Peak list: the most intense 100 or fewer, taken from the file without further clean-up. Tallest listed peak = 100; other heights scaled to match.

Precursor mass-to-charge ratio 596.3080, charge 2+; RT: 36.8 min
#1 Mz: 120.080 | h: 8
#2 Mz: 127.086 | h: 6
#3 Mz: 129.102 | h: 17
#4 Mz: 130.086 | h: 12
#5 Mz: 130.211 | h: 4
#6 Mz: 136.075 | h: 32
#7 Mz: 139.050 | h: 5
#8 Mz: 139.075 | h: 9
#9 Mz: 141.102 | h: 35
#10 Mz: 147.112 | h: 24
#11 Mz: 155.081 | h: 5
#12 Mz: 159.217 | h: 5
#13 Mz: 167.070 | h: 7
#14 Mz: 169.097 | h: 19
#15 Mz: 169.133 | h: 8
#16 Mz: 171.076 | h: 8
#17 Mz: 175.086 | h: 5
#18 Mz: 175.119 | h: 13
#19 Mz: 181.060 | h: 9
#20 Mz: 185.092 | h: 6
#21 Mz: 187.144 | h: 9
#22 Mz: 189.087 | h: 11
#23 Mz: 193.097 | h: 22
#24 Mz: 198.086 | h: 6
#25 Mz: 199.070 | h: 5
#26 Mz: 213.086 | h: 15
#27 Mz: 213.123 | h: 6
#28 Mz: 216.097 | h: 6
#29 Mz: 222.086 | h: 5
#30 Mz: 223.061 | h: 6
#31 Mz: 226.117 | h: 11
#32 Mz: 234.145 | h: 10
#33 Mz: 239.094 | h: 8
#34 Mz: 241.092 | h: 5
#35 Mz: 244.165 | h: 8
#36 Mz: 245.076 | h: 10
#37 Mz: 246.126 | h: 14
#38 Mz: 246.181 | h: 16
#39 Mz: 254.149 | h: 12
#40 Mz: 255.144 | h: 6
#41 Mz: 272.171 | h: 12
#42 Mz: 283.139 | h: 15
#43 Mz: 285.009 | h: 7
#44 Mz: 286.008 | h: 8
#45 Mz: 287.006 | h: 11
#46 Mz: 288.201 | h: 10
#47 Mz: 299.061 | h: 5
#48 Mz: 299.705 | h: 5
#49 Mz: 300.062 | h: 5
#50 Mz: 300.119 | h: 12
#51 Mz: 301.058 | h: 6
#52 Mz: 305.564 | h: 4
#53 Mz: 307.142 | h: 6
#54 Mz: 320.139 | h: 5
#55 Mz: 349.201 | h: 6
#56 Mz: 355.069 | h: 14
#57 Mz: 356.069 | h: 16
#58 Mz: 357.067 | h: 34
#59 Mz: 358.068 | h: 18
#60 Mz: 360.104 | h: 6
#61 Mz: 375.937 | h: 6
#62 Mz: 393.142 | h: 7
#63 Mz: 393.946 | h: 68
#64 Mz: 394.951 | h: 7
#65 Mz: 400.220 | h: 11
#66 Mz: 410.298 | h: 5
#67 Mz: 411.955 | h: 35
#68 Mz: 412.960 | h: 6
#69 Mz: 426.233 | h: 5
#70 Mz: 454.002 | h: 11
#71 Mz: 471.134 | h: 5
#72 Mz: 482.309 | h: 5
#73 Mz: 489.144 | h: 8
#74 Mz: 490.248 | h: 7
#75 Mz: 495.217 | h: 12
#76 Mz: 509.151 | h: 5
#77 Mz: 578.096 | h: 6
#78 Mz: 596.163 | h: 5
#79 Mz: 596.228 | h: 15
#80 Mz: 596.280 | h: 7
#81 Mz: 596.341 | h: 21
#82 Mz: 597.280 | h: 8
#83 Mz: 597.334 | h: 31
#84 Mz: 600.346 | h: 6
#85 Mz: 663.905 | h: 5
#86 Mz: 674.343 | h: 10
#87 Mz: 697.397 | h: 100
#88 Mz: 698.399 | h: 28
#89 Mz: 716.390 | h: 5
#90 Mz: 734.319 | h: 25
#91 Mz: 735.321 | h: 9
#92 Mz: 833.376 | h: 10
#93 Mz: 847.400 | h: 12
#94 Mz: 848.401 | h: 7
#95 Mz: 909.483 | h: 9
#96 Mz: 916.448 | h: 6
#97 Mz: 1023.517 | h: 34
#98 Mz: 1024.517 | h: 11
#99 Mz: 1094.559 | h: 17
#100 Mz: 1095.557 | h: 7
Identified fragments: y1 175.119; y2 272.171; y5 600.346; y6 697.397; y6^2 349.201; y8 909.483; y10 1023.517; y11 1094.559; b2 169.097; b3 226.117; b4 283.139; b6 495.217; y2-17 255.144; a2 141.102; internal-DPS 300.119; internal-PSLQ 426.233; y6 iso1 698.399; y10 iso1 1024.517; y11 iso1 1095.557
Candidates: {"PAGGPDPSLQPR": 0.99}
Modifications: none; Theoretical neutral mass: 1190.6044 Da; Precursor mass error: -2.5 ppm; Share of listed intensity explained: 29%; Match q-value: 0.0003; Source protein: tRNA (guanosine(18)-2'-O)-methyltransferase TARBP1 (TARBP1, Q13395); Protein's organism: Homo sapiens; Observed mass: 1190.601 Da

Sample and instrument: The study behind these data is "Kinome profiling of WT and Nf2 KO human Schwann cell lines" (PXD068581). The biological source of the sample is Homo sapiens. Sample details: strain: hTERT ipn02.3 2lambda Schwann cell line; material: cultured Schwann cells; genotype: NF2 knockout; clone: NF2 knockout clone 3; medium: DMEM with 10% fetal bovine serum; extract: multiplexed kinase inhibitor bead (MIB) enrichment. Digestion protease: trypsin. Acquired on Q Exactive HF with HCD.